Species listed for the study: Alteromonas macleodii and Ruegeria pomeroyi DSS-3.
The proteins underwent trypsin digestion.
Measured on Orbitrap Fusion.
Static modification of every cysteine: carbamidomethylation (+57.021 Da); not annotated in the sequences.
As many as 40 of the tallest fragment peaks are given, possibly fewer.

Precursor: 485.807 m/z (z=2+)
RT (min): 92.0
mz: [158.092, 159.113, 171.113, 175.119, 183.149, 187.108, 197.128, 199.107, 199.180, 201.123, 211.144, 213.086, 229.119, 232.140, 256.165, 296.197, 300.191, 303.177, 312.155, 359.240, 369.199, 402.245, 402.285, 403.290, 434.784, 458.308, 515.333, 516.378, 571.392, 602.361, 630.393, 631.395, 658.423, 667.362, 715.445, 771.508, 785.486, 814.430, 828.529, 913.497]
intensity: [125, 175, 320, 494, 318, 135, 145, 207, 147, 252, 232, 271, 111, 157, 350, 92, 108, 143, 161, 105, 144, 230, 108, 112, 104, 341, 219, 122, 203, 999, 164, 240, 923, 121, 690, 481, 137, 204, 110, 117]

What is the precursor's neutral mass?
969.599 Da, from (m/z − 1.00728) × 2.

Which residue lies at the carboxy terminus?
The residue is arginine (R).

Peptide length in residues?
The peptide has 10 residues.

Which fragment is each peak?
y1 +R (175.119); y2 +G (232.140); y3 +A (303.177); y4 +V (402.245); y5 +L (515.333); y6 +S (602.361); y7 +L (715.445); y8 +I (828.529); b3 +AAI (256.165); y1-NH3 (158.092); int. SLV (300.191)

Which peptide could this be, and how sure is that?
{"AAILSLVAGR": "very high, 99%"}
Looks chimeric with: ASAPDVVFNALHGR, charge 3, m/z 485.26; its peaks: y3 (369.199); y6 (667.362); y7 (814.430); y8 (913.497)